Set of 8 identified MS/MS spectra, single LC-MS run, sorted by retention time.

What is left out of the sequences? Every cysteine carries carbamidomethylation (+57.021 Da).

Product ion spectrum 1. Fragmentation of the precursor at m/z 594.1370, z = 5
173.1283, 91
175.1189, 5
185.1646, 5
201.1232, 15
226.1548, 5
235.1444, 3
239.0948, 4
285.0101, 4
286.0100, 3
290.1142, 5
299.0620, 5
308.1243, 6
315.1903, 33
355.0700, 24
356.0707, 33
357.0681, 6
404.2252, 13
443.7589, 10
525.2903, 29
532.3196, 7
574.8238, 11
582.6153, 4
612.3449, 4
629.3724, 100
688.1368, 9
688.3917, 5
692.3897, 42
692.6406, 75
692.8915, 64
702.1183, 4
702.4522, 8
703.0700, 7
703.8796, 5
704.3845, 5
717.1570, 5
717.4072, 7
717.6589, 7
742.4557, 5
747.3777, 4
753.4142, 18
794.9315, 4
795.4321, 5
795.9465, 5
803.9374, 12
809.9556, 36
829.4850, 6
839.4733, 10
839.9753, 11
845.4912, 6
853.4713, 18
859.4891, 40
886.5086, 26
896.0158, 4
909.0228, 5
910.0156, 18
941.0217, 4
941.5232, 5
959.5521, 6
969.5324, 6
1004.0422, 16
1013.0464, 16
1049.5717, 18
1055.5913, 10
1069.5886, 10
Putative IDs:
  TVGERGFLGLYRGLSVLVYGSIPKSAAR | 0.99
Annotation: 173.1283 a2 | 175.1189 y1 | 201.1232 b2 | 226.1548 internal-PK | 290.1142 internal-YGS-H2O | 308.1243 internal-YGS | 315.1903 y6++ | 404.2252 y4 | 443.7589 y9++ | 525.2903 y10++ | 532.3196 y5 | 574.8238 y11++ | 612.3449 y6-NH3 | 629.3724 y6 | 703.0700 y20+++ | 703.8796 b13++ | 704.3845 b13++ iso1 | 742.4557 y7 | 747.3777 b7 | 794.9315 b15-H2O++ | 795.4321 b15-NH3++ | 803.9374 b15++ | 829.4850 y8 | 853.4713 b16++ | 886.5086 y9 | 910.0156 b17++ | 959.5521 b18++ | 1049.5717 y10 | 1069.5886 b20++

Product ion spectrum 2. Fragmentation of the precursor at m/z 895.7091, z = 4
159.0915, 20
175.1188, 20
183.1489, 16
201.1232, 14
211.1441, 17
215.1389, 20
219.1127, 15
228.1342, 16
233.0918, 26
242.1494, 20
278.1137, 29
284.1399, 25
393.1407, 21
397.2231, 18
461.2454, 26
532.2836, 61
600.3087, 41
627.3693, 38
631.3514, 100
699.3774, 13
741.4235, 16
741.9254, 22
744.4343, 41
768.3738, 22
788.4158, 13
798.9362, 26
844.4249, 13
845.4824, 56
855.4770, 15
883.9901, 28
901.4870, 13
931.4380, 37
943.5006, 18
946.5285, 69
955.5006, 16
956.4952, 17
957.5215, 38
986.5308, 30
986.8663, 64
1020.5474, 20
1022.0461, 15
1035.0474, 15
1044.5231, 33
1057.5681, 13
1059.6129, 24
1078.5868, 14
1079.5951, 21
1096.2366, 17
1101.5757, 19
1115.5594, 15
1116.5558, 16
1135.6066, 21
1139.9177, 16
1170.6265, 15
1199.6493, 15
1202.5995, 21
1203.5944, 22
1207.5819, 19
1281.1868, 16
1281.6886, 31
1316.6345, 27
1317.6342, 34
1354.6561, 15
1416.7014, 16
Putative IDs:
  YNDETPWIYKNLEFGIDLDTRLALVGPNGAGK | 0.99
Annotation: 159.0915 immonium W | 278.1137 b2 | 393.1407 b3 | 397.2231 internal-PWI | 600.3087 y7 | 627.3693 y13++ | 699.3774 y8 | 741.4235 y15++ | 741.9254 y15++ iso1 | 798.9362 y16++ | 855.4770 y17++ | 883.9901 y18++ | 957.5215 y19++ | 986.5308 y27+++ | 986.8663 y27+++ iso1 | 1022.0461 y20++ | 1078.5868 y21++ | 1101.5757 y30+++ | 1135.6066 y22++ | 1199.6493 y23++ | 1281.1868 y24++ | 1281.6886 y24++ iso1
Likely co-fragmented peptide: IGQM[+15.9949]GLGVAVLGGVVNSALYNVEGGHR/3 at m/z 895.14, with 175.1188 y1 | 768.3738 y7 | 931.4380 y8 | 1044.5231 y9 | 1115.5594 y10 | 1316.6345 y12

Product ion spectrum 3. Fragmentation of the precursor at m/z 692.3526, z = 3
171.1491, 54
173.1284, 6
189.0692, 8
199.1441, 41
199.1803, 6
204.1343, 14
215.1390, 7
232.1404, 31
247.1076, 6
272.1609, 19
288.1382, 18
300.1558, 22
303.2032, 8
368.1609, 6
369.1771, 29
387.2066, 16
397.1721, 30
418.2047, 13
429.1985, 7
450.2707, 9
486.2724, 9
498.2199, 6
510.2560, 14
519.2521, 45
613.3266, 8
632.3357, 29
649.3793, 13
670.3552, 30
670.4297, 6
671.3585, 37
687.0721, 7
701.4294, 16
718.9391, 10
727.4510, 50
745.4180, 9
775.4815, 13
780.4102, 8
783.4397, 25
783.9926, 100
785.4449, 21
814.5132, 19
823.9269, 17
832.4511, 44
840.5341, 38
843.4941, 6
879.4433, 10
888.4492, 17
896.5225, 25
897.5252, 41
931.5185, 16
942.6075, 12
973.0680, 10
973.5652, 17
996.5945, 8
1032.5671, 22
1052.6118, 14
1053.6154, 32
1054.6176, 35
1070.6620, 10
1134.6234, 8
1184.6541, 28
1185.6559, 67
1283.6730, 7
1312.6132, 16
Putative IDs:
  [+42.0106]-SGLESYINHTVSIITADGR | 0.99
Annotation: 232.1404 y2 | 272.1609 a3 | 300.1558 b3 | 418.2047 y4 | 429.1985 b4 | 498.2199 b5-H2O | 519.2521 y5 | 632.3357 y6 | 745.4180 y7 | 780.4102 y14++ | 823.9269 y15++ | 832.4511 y8 | 879.4433 y16-H2O++ | 888.4492 y16++ | 931.5185 y9 | 1032.5671 y10 | 1283.6730 y12 | 1312.6132 b12-H2O
Likely co-fragmented peptide: VVMGVILGYFVGK/2 at m/z 691.40, with 199.1441 b2 | 204.1343 y2 | 303.2032 y3 | 387.2066 b4 | 450.2707 y4 | 486.2724 b5 | 670.3552 y6 | 783.4397 y7 | 896.5225 y8 | 1052.6118 y10

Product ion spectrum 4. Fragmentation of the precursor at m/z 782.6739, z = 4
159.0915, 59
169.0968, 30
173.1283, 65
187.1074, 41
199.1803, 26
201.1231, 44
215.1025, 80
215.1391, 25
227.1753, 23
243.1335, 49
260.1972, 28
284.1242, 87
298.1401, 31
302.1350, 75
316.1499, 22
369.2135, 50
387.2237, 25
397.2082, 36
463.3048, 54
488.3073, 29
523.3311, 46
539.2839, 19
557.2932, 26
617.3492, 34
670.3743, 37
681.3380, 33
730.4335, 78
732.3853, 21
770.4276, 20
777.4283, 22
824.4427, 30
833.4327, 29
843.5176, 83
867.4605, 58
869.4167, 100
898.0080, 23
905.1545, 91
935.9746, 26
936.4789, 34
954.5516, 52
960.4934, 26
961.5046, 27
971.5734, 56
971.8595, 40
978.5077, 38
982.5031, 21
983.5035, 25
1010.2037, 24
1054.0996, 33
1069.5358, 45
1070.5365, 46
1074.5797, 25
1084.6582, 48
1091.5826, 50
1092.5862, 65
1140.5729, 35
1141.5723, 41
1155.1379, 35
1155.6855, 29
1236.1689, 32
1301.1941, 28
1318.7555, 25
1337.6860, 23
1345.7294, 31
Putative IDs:
  VDSILEYSQNQRTKFYALQILEEVIK | 0.99
Annotation: 173.1283 internal-SI-CO | 187.1074 a2 | 199.1803 internal-IL-CO | 201.1231 internal-SI | 215.1025 b2 | 215.1391 internal-LE-CO | 227.1753 internal-IL | 243.1335 internal-LE | 260.1972 y2 | 284.1242 b3-H2O | 298.1401 internal-DSI-H2O | 302.1350 b3 | 316.1499 internal-DSI | 397.2082 b4-H2O | 488.3073 y4 | 617.3492 y5 | 730.4335 y6 | 824.4427 y20+++ | 843.5176 y7 | 867.4605 y21+++ | 905.1545 y22+++ | 954.5516 y8-NH3 | 971.5734 y8 | 971.8595 y24+++ | 1010.2037 y25+++ | 1070.5365 b18-NH3++ | 1084.6582 y9 | 1155.6855 y10 | 1236.1689 y20++ | 1318.7555 y11

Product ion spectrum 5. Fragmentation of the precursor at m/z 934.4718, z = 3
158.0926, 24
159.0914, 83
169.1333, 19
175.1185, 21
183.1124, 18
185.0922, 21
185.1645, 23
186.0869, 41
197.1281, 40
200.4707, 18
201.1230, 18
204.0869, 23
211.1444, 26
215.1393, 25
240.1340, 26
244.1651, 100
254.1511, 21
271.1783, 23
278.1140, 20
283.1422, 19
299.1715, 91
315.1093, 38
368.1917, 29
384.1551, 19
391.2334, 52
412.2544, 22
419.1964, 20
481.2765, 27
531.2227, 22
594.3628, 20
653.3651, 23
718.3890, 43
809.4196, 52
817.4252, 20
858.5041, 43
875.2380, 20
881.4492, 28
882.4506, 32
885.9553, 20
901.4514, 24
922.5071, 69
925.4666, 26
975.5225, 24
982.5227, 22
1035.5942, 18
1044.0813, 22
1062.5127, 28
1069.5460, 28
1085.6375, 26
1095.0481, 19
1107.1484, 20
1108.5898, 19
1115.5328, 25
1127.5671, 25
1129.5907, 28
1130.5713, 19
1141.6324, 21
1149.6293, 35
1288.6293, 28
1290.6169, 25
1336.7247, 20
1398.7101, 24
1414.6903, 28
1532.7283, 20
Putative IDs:
  NALLSLYNGDYNQWNIITM[+15.9949]AVFPK | 0.90
Annotation: 158.0926 a2 | 159.0914 immonium W | 186.0869 b2 | 244.1651 y2 | 271.1783 a3 | 299.1715 b3 | 391.2334 y3 | 412.2544 b4 | 419.1964 internal-TM[+15.9949]AV | 481.2765 b5-H2O | 594.3628 b6-H2O | 809.4196 y7 | 858.5041 y8-CH4SO | 922.5071 y8 | 1035.5942 y9 | 1085.6375 y10-CH4SO | 1149.6293 y10

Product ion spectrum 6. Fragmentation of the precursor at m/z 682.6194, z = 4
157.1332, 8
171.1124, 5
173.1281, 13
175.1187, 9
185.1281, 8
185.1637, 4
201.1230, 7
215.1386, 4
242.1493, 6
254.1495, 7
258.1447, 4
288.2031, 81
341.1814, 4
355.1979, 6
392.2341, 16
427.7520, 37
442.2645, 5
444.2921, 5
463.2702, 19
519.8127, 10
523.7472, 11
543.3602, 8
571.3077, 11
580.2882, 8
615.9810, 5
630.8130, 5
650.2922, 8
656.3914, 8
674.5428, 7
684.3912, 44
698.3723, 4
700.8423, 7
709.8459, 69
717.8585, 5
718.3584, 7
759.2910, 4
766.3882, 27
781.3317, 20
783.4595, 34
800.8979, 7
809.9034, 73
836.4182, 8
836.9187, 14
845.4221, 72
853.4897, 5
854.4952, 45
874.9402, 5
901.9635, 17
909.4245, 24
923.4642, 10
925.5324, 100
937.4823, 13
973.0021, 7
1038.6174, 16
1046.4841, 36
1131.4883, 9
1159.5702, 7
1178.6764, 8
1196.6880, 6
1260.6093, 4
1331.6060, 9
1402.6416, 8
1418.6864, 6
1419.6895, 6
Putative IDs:
  KVDVEIVAALASLGTTIHKMCSDLR | 0.99
Annotation: 157.1332 internal-AL-CO | 171.1124 internal-VA | 173.1281 internal-SL-CO | 175.1187 y1 | 185.1281 internal-AL | 201.1230 internal-SL | 215.1386 internal-TI | 242.1493 internal-VAA | 258.1447 internal-SLG | 288.2031 y2 | 392.2341 b7++ | 427.7520 b8++ | 442.2645 b4 | 463.2702 b9++ | 519.8127 b10++ | 523.7472 y8++ | 571.3077 b5 | 580.2882 y9++ | 630.8130 y10++ | 650.2922 y5 | 684.3912 b6 | 700.8423 y12-H2O++ | 709.8459 y12++ | 766.3882 y13++ | 781.3317 y6 | 783.4595 b7 | 800.8979 y14-H2O++ | 809.9034 y14++ | 836.4182 y15-H2O++ | 836.9187 y15-H2O++ iso1 | 845.4221 y15++ | 854.4952 b8 | 901.9635 y16++ | 909.4245 y7 | 925.5324 b9 | 937.4823 y17++ | 973.0021 y18++ | 1038.6174 b10 | 1046.4841 y8 | 1159.5702 y9 | 1178.6764 b12-H2O | 1196.6880 b12 | 1260.6093 y10 | 1418.6864 y12 | 1419.6895 y12 iso1

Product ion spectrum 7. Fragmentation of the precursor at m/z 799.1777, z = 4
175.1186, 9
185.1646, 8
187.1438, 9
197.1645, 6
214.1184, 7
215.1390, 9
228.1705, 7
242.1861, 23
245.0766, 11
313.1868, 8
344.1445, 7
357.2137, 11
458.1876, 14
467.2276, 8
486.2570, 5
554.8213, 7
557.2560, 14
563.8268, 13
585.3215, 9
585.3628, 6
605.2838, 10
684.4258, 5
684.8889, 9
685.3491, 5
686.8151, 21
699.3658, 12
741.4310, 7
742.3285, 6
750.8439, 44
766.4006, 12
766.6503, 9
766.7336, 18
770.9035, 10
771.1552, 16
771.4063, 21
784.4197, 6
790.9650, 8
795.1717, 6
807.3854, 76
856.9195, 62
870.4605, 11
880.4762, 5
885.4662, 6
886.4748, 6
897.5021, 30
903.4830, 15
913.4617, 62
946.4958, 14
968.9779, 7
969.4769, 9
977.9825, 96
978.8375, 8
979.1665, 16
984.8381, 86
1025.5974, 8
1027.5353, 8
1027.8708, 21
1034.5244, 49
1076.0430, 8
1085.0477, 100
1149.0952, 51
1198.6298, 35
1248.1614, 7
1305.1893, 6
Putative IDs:
  LKDEVNVVKTIELVLQYFERSGTNNER | 0.99
Annotation: 175.1186 y1 | 187.1438 internal-TI-CO | 214.1184 internal-VN | 215.1390 internal-TI | 228.1705 internal-VK | 242.1861 b2 | 245.0766 internal-DE | 313.1868 internal-VNV | 344.1445 internal-DEV | 357.2137 b3 | 458.1876 internal-DEVN | 467.2276 y8++ | 486.2570 b4 | 554.8213 b10-H2O++ | 563.8268 b10++ | 585.3215 b5 | 605.2838 y10++ | 684.8889 b12++ | 686.8151 y11++ | 699.3658 b6 | 741.4310 b13++ | 742.3285 y12-NH3++ | 750.8439 y12++ | 766.4006 y19+++ | 766.7336 y19+++ iso1 | 770.9035 y26++++ | 771.1552 y26++++ iso1 | 771.4063 y26++++ iso2 | 790.9650 b14++ | 807.3854 y13++ | 856.9195 y14++ | 870.4605 y22+++ | 880.4762 b8-NH3 | 897.5021 b8 | 903.4830 y23+++ | 913.4617 y15++ | 946.4958 y24+++ | 968.9779 y16-H2O++ | 969.4769 y16-NH3++ | 977.9825 y16++ | 984.8381 y25+++ | 1025.5974 b9 | 1027.5353 y26+++ | 1027.8708 y26+++ iso1 | 1034.5244 y17++ | 1076.0430 y18-H2O++ | 1085.0477 y18++ | 1149.0952 y19++ | 1198.6298 y20++ | 1248.1614 y21++ | 1305.1893 y22++

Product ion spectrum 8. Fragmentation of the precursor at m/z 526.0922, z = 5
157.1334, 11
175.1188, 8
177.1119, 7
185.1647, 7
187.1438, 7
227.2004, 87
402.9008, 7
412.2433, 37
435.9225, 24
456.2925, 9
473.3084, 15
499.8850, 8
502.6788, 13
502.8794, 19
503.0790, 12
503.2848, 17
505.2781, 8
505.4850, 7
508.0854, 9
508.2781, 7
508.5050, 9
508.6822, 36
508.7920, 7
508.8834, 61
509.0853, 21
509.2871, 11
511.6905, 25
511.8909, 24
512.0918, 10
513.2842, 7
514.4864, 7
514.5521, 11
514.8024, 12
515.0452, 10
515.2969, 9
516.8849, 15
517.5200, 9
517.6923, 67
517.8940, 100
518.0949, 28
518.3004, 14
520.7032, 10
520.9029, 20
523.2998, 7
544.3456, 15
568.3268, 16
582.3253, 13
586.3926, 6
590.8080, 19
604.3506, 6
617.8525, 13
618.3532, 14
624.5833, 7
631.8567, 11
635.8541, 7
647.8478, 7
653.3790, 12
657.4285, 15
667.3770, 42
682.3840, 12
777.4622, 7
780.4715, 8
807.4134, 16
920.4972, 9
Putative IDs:
  AGQRTRFKAFVAIGDNNGHIGLGVK | 0.90
Annotation: 473.3084 y5 | 508.7920 b9++ | 582.3253 b10++ | 586.3926 y6 | 590.8080 y12++ | 631.8567 b11++ | 667.3770 b12++ | 780.4715 y8

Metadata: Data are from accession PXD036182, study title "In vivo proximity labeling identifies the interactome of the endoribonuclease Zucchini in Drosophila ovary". The sample material stems from Drosophila melanogaster. Experimental condition: material: ovary; genotype: transgenic Zucchini-TurboID; treatment: bait: Zucchini-TurboID; extract: streptavidin-enriched biotinylated peptides. Protease for the digest: trypsin. Measured on Orbitrap Eclipse (HCD).